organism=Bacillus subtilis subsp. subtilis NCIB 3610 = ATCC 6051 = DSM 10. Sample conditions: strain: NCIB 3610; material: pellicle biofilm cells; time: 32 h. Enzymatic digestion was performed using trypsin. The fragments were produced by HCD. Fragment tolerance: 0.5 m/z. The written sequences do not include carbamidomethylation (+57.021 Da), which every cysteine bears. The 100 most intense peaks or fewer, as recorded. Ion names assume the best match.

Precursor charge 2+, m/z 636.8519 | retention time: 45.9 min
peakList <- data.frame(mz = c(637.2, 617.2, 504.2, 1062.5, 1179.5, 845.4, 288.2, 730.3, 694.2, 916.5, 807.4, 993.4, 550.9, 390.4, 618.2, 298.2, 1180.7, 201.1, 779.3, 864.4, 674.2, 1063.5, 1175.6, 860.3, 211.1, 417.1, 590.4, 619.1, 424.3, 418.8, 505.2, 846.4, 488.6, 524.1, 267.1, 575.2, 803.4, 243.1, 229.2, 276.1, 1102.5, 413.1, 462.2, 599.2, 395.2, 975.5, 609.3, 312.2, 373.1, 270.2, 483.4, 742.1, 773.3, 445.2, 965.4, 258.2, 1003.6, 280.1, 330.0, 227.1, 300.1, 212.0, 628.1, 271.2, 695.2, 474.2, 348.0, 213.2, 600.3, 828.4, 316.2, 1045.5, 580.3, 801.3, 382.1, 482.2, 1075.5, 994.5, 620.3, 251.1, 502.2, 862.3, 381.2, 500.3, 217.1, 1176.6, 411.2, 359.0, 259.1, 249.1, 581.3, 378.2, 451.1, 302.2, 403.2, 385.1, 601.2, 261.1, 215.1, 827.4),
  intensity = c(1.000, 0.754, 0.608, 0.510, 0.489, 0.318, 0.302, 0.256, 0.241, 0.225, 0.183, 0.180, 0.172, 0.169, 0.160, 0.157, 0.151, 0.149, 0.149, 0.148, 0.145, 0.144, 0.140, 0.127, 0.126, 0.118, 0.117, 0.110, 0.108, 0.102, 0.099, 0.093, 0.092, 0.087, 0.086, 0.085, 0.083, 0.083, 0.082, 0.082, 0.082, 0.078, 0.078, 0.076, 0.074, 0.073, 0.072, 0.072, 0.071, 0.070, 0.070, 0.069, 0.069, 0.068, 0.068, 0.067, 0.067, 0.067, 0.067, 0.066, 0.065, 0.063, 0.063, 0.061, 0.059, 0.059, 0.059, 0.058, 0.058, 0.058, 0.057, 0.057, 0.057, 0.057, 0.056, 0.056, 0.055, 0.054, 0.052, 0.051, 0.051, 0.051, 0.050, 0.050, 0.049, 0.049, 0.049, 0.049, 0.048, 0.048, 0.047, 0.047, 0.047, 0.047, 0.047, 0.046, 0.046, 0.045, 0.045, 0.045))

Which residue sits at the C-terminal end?
The residue is arginine (R).

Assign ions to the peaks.
276.1 = y2, 462.2 = y3, 575.2 = y4, 674.2 = y5, 773.3 = y6, 860.3 = y7, 975.5 = y8, 1062.5 = y9, 1175.6 = y10, 211.1 = b2, 298.2 = b3, 413.1 = b4, 500.3 = b5, 599.2 = b6, 258.2 = y2-H2O, 445.2 = y3-NH3, 1045.5 = y9-NH3, 280.1 = b3-H2O, 395.2 = b4-H2O, 482.2 = b5-H2O, 270.2 = a3, 385.1 = a4, 628.1 = precursor-H2O²⁺, 1063.5 = y9 13C, 1176.6 = y10 13C

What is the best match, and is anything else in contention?
PLSDSVVLWTR
Chance of being right: 0.99

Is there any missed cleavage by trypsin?
Zero.

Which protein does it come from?
Alkaline phosphatase D (phoD, P42251), residues 74 to 84.

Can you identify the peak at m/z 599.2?
The peak at m/z 599.2 comes from b6, that is, the first 6 residues (PLSDSV), charge 1+.

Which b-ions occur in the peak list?
b2, b3, b4, b5 and b6.